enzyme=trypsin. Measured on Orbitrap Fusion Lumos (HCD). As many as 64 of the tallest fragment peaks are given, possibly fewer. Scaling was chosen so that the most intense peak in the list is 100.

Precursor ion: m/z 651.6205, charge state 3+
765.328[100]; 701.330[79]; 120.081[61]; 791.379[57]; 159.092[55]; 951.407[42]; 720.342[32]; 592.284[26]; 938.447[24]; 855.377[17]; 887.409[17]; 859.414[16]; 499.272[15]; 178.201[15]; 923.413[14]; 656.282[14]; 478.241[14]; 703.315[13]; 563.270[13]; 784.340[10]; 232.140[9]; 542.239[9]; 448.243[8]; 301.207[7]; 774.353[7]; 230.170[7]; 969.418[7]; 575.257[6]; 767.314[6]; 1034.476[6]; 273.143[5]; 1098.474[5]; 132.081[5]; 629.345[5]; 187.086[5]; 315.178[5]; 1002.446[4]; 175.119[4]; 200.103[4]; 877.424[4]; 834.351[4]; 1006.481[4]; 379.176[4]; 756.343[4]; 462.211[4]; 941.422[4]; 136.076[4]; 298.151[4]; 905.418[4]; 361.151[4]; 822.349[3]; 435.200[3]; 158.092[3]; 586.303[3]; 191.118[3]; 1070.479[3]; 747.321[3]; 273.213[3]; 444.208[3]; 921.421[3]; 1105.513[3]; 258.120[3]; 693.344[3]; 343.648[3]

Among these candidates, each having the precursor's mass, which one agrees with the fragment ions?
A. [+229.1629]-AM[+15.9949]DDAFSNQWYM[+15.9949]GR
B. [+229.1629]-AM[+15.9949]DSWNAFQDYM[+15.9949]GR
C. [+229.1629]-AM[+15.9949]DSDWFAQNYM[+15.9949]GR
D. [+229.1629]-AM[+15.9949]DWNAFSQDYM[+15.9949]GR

It is C, [+229.1629]-AM[+15.9949]DSDWFAQNYM[+15.9949]GR. Matched b and y ions stand at 7 for A, 7 for B, 14 for C and 7 for D.

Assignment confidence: 0.99
Peak identities: y1 (175.119) | y2 (232.140) | y3 (379.176) | y4 (542.239) | y5 (656.282) | y6 (784.340) | y7 (855.377) | y8 (1002.446) | b1 (301.207) | b2 (448.243) | b3 (563.270) | b5 (765.328) | b6 (951.407) | b7 (1098.474) | y1-NH3 (158.092) | y3-CH4SO (315.178) | y4-CH4SO (478.241) | y5-CH4SO (592.284) | y6-CH4SO (720.342) | y6-NH3 (767.314) | y7-CH4SO (791.379) | y8-CH4SO (938.447) | b3-CH4SO (499.272) | b4-CH4SO (586.303) | b5-CH4SO (701.330) | b5-H2O (747.321) | b6-CH4SO (887.409) | b7-CH4SO (1034.476) | b8-CH4SO (1105.513) | a1 (273.213) | a6 (923.413) | a7 (1070.479) | internal AQ (200.103) | imm. F (120.081) | imm. Y (136.076) | imm. W (159.092) | intact tag (230.170)